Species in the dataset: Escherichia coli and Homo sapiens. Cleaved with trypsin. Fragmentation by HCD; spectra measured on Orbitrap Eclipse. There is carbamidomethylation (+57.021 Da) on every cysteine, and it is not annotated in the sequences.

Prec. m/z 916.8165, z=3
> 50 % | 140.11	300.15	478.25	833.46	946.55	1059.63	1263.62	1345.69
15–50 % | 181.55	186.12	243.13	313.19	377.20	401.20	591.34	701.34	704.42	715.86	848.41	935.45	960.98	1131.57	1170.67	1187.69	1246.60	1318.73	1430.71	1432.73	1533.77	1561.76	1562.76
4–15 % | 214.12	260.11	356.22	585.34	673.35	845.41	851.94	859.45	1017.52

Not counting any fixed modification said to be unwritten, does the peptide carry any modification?
Yes; propionylation on K12.

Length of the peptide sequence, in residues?
The peptide is 23 residues long.

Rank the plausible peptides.
VIGMHYFSPVDK[+56.0262]MQLLEIITTEK
Est. probability: 90%

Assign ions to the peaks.
y3 +TEK at 377.20 | y4 +T at 478.25 | y5 +I at 591.34 | y6 +I at 704.42 | y7 +E at 833.46 | y8 +L at 946.55 | y9 +L at 1059.63 | y10 +Q at 1187.69 | y11 +M at 1318.73 | b6 at 701.34 | b7 +F at 848.41 | b8 +S at 935.45 | b10 +PV at 1131.57 | b11 +D at 1246.60 | b12 +K[+56.0262] at 1430.71 | b12^2 at 715.86 | b13 +M at 1561.76 | b14^2 +Q at 845.41 | y10-17 at 1170.67 | y10-18^2 at 585.34 | a6 at 673.35 | int(LE) at 243.13 | int(MQ) at 260.11 | int(DK[+56.0262]) at 300.15 | int(LLE) at 356.22 | b13 isotope at 1562.76

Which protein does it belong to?
Trifunctional enzyme subunit alpha, mitochondrial (HADHA, P40939, Homo sapiens), residues 494 to 516.